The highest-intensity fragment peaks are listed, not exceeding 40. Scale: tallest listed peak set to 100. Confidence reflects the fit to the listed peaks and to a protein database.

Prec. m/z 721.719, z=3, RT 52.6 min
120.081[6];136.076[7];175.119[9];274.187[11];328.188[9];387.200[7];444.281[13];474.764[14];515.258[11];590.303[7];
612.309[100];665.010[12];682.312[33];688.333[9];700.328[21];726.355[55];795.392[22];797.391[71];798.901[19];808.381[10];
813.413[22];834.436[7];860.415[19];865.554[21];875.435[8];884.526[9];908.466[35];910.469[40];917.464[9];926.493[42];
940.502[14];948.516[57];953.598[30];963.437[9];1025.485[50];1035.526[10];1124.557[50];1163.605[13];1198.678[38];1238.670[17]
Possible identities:
* ETGAQNVLIIVDLANPGAPDR | 99%
Modifications: none; Elemental formula: C93H155N27O32; Calculated monoisotopic mass: 2162.1331 Da; Explained intensity: 57%; From protein: Clathrin heavy chain (PPAR00522_LOCUS12783, A0A7S0V4E8); Order not shown by the fragments: E1-V7, G17-A18, P19-D20
Annotation: y1 (175.119), int. IVD (328.188), y3 (387.200), y5 (515.258), y6 (612.309), b7-18 (682.312), b7 (700.328), y7 (726.355), b8-18 (795.392), y8 (797.391), b8 (813.413), y9 (910.469), b9 (926.493), y10 (1025.485), y11 (1124.557)

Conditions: This sample is of Polytomella sp. SAG 198.80 origin. Recorded for this sample: strain: SAG 198.80; material: cells; medium: HBP medium with butyrate (1 gC/L); time: exponential growth phase. For digestion, trypsin was used. Instrument of acquisition: Q Exactive HF.